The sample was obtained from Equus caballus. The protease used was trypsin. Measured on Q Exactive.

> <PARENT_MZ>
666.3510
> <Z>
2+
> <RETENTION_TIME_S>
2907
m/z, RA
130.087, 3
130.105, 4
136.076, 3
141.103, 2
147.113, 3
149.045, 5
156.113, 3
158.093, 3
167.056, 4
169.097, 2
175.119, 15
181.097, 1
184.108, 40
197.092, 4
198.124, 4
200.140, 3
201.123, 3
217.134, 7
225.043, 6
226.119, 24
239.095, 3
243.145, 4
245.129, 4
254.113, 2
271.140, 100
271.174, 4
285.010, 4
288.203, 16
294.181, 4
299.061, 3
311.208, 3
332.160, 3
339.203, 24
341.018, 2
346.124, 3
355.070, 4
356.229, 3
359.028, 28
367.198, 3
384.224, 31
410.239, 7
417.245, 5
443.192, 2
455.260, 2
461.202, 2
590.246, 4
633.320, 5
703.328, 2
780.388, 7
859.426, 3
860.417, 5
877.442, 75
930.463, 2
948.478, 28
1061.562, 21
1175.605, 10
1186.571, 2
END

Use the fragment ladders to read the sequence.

Neutral precursor mass: 1330.687 Da, from m/z 666.3510 at charge 2+.

From the C-terminus, the y series, with water plus one proton (19.018) as its origin:
y1 175.119: +156.101 = R
y2 288.203: +113.084 = L/I
y3 417.245: +129.042 = E
y5 633.320: +216.075 = possibly D + T, or E + S (order not shown)
y6 780.388: +147.068 = F
y7 877.442: +97.054 = P
y8 948.478: +71.036 = A
y9 1061.562: +113.084 = L/I
y10 1175.605: +114.043 = N
What is left from the last y ion to MH+: 156.09 = V with the terminal +57.02

b series, N-terminal residue first, counted from a proton (1.007):
b2 271.140: +270.133 = possibly N + R (order not shown)
b3 384.224: +113.084 = L/I
b4 455.260: +71.036 = A

Reading, N- to C-terminus: [Carbamidomethyl]-VNLAPF[gap 216.075]ELR (unresolved stretches are given as masses). L is written for L/I.

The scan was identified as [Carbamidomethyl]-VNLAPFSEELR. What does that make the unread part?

216.075 Da is SE, whose residues add up to 216.075.
Total: 1330.688 Da calculated, 1330.687 Da from the precursor.

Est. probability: 0.85
Marked peaks: {"141.10": "AP-CO internal", "158.09": "y1-NH3+", "169.10": "AP internal", "175.12": "y1+", "217.13": "PF-CO internal", "243.15": "a2+", "245.13": "PF internal", "254.11": "b2-NH3+", "271.14": "b2+", "271.17": "y2-NH3+", "288.20": "y2+", "332.16": "PFS internal", "346.12": "SEE internal", "356.23": "a3+", "367.20": "b3-NH3+", "384.22": "b3+", "417.25": "y3+", "455.26": "b4+", "461.20": "PFSE internal", "590.25": "PFSEE internal", "633.32": "y5+", "703.33": "PFSEEL internal", "780.39": "y6+", "859.43": "y7-H2O+", "860.42": "y7-NH3+", "877.44": "y7+", "930.46": "y8-H2O+", "948.48": "y8+", "1061.56": "y9+", "1175.61": "y10+"}